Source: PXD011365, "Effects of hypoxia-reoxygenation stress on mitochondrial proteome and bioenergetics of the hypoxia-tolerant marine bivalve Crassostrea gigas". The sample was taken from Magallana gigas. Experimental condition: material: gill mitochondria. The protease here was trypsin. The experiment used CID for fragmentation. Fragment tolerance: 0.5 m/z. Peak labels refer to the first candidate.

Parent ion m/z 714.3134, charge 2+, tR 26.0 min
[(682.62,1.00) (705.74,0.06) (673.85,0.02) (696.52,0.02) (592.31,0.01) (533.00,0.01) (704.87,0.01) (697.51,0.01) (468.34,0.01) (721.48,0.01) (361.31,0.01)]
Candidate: SM(+15.99)EEVDENFRR (fairly confident, 90%)
Modified residues: oxidation on M2
Chemical formula: C57H90N18O23S
Monoisotopic mass: 1426.6147 Da
Precursor mass error: -1.7 ppm
Intensity explained: 0%
Order taken from the database: S1-R11